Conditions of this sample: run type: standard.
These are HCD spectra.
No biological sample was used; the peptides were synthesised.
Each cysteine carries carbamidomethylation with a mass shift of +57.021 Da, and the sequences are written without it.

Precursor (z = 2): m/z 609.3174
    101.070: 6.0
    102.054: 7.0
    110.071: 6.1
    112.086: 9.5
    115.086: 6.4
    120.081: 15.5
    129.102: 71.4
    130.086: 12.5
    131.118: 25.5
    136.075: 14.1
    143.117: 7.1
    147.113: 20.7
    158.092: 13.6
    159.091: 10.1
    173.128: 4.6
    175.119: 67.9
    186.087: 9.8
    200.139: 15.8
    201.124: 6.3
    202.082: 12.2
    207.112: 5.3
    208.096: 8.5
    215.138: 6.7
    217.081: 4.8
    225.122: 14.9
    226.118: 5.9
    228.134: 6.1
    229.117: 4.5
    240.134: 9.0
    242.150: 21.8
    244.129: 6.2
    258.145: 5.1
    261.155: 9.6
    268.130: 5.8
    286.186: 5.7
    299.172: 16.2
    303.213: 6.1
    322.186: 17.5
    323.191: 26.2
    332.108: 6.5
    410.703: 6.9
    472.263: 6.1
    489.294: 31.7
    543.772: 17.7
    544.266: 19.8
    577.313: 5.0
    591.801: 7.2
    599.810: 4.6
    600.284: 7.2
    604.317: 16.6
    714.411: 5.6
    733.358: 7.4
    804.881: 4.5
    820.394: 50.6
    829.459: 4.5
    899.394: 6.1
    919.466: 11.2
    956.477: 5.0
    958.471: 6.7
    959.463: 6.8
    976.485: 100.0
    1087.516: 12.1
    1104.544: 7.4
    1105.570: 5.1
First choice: IQGVSEDWKR
Confidence: near certain, 99%
Calculated mass: 1216.6200 Da
Precursor error: +0.2 ppm
Precursor neutral mass: 1216.620 Da
Stretches of unproven order: none
Interpreted peaks: 976.485 y8, 175.119 y1, 820.394 y6, 489.294 y3, 242.150 b2, 544.266 y9-NH3^2+, 543.772 y9-H2O^2+, 604.317 y4, 299.172 b3, 225.122 b2-NH3, 158.092 y1-NH3, 1087.516 y9-NH3, 919.466 y7, 159.091 immonium W, 186.087 int(QG), 112.086 immonium R-NH3, 733.358 y5, 1104.544 y9, 102.054 immonium E, 410.703 y6^2+, 959.463 y8-NH3, 958.471 y8-H2O, 332.108 int(SED), 244.129 int(GVS), 472.263 y3-NH3, 303.213 y2, 101.070 immonium Q, 226.118 int(GVS-H2O), 286.186 y2-NH3, 217.081 int(SE)